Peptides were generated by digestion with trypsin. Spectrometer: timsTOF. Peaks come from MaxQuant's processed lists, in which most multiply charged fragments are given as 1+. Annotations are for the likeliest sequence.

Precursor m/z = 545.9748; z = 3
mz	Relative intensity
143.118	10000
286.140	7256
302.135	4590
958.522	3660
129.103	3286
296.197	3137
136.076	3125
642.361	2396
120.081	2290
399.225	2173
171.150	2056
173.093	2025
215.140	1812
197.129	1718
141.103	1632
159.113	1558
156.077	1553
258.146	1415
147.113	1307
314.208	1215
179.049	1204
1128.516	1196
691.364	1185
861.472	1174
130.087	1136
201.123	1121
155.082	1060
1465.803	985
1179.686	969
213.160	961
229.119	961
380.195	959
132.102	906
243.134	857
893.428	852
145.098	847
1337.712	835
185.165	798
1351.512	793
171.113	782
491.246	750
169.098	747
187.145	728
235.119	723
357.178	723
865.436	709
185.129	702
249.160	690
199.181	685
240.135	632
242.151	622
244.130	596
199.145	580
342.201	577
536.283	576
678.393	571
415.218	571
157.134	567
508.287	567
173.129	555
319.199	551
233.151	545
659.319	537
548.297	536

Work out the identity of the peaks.
147.113: y1+ +K | 319.199: y3+ +TA | 491.246: y5+ +GD | 691.364: y7+ +SI | 861.472: y9+ +GL | 958.522: y10+ +P | 548.297: y11++ +H | 1337.712: y13+ +IE | 1465.803: y14+ +K | 171.113: b1+ +(cam)-I | 678.393: b5+ | 129.103: y1-H2O+ | 130.087: y1-NH3+ | 201.123: y2-NH3+ | 141.103: b2-H2O++ | 508.287: b9-NH3++ | 143.118: a1+ | 240.135: int GLS-H2O | 258.146: int GLS | 286.140: int IGD | 296.197: int LSI-H2O | 314.208: int LSI | 380.195: int IEH

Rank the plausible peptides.
(cam)-IKIEHPGLSIGDTAK 85%